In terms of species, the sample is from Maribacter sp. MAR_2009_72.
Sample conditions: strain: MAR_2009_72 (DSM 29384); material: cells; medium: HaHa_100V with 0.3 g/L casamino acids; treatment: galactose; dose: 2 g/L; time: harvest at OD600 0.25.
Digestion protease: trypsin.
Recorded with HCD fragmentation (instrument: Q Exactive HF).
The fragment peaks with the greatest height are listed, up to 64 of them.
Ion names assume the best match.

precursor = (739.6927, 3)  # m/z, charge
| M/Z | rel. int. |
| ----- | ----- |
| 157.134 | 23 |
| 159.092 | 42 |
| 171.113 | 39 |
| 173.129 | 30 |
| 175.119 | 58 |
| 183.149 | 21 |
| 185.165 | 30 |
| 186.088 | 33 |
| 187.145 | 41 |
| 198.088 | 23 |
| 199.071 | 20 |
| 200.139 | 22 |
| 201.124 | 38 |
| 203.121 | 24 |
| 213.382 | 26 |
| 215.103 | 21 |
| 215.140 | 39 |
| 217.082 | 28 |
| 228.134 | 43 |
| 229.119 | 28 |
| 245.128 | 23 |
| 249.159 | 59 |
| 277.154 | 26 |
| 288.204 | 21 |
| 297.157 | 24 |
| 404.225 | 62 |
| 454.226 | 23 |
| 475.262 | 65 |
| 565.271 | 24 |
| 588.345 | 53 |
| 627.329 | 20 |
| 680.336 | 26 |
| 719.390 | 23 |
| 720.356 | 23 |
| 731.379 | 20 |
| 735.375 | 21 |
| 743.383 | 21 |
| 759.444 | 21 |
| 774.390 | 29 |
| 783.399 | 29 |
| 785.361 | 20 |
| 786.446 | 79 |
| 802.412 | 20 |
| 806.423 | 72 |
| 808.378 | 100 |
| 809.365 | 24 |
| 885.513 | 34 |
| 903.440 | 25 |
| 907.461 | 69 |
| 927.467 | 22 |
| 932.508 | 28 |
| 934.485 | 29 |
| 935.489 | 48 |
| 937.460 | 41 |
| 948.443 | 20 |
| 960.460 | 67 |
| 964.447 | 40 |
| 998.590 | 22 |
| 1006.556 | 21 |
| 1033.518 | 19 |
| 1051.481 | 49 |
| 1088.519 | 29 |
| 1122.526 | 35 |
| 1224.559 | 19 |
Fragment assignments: y1 at 175.119, y4 at 565.271, y8 at 964.447, y9 at 1051.481, y10 at 1122.526, b2 at 171.113, b9 at 932.508
Likeliest peptide: IGAEISTFLYASGVNEENFR 0.90
Modified residues: none; Calculated mass: 2216.0750 Da; Matched intensity: 13%; Backbone bonds with an ion: 7 of 19; Protein: Na(+)-translocating NADH-quinone reductase subunit A (nqrA, A0A223V7S8); Location: 281-300; Precursor neutral mass: 2216.056 Da; Residues whose order the peaks leave open: I1-G2, A3-L9, G13-E16, E17-F19